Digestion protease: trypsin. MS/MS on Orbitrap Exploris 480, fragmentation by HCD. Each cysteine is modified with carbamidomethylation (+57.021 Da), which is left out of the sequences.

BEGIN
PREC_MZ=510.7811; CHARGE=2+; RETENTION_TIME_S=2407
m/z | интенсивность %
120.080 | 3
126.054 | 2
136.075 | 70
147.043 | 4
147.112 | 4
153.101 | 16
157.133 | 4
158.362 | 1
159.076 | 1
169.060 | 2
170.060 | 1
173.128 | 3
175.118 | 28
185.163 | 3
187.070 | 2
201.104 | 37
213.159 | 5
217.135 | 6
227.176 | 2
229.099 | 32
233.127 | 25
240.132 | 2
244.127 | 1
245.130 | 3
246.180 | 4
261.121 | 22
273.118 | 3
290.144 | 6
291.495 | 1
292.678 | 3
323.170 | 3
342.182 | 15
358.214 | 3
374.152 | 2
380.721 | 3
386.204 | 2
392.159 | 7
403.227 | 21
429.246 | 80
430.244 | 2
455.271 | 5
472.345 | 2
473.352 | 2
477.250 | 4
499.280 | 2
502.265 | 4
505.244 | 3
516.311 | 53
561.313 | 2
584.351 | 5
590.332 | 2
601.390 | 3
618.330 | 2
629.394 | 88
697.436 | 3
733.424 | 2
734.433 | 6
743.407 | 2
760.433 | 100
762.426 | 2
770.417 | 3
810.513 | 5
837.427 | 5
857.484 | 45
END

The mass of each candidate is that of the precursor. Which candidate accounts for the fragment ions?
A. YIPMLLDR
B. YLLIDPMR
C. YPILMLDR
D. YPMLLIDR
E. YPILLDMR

The answer is D, YPMLLIDR.

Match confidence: near certain
Fragment ions: 175.118 = y1, 290.144 = y2, 403.227 = y3, 516.311 = y4, 629.394 = y5, 760.433 = y6, 380.721 = y6++, 857.484 = y7, 429.246 = y7++, 261.121 = b2, 392.159 = b3, 505.244 = b4, 618.330 = b5, 273.118 = y2-NH3, 386.204 = y3-NH3, 499.280 = y4-NH3, 743.407 = y6-NH3, 374.152 = b3-H2O, 233.127 = a2, 477.250 = a4, 590.332 = a5, 502.265 = p-NH3++, 201.104 = PM-CO internal, 217.135 = ML-CO internal, 227.176 = LL internal, 229.099 = PM internal, 245.130 = ML internal, 342.182 = PML internal, 358.214 = MLL internal, 136.075 = Y immonium